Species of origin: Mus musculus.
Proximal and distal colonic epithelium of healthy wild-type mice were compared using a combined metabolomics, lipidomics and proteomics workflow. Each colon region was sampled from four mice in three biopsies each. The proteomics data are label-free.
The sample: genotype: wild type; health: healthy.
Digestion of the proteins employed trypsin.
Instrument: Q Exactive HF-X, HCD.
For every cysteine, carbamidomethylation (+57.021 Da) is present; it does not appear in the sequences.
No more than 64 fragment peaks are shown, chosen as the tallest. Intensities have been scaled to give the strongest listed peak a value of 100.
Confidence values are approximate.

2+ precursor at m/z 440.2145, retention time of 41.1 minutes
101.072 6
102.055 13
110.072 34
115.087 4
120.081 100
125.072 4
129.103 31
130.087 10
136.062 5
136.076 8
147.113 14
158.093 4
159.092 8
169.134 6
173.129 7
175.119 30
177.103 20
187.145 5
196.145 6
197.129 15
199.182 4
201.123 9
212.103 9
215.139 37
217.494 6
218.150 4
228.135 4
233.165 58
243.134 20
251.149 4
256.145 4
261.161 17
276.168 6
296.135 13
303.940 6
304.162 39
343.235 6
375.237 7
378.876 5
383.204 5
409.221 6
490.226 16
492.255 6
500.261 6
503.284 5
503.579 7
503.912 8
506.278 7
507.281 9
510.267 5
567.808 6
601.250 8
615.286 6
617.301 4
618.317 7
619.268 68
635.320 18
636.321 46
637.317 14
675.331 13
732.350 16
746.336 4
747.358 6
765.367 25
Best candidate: FLEADER
Conf.: confident
Other possibilities: -
Modifications: none
Monoisotopic mass: 878.4134 Da
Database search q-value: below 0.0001
Residues whose order the peaks leave open: A4-D5
Explained peaks: F immonium at 120.081; y(5) at 619.268; a(2) at 233.165; y(2) at 304.162; y(1) at 175.119; b(2) at 261.161; y(6) at 732.350; y(4) at 490.226; E immonium at 102.055; y(1)-17 at 158.093